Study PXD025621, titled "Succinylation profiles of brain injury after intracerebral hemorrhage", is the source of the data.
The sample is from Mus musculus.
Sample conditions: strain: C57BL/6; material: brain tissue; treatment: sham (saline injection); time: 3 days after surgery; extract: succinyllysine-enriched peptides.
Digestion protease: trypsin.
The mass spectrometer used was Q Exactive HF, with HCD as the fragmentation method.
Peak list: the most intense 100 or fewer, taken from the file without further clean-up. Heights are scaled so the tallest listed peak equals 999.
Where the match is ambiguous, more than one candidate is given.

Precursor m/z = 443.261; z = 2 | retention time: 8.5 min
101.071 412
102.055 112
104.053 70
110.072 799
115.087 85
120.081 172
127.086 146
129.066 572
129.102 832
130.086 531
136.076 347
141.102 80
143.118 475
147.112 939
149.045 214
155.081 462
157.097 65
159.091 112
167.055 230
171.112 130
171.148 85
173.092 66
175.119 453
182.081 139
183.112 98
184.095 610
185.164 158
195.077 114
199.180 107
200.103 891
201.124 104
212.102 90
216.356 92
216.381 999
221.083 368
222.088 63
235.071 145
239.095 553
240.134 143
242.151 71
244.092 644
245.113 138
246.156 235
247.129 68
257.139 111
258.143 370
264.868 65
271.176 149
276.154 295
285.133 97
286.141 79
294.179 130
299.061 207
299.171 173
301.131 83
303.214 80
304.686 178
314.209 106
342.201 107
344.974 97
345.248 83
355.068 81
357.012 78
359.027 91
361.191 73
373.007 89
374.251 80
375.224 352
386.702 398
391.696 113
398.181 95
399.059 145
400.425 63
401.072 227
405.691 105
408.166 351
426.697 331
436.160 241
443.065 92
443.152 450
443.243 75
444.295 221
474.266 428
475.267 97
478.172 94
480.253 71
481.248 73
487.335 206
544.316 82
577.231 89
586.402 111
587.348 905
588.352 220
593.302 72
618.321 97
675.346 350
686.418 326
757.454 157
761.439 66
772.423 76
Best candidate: GAAVIK(+100.02)AR
Estimated confidence: 99%
Modifications: succinylation on K6 | Cleavages seen: 6 of 7 | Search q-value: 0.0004 | Taxon: Mus musculus | Stretches of unproven order: G1-A2
Peak assignments: y1 175.119, y2 246.156, y3 474.266, y4 587.348, y4++ 294.179, y5 686.418, y6 757.454, b2 129.066, b3 200.103, b4 299.171, a2 101.071, a4 271.176, internal AAV 242.151, y3 M+1 475.267, y4 M+1 588.352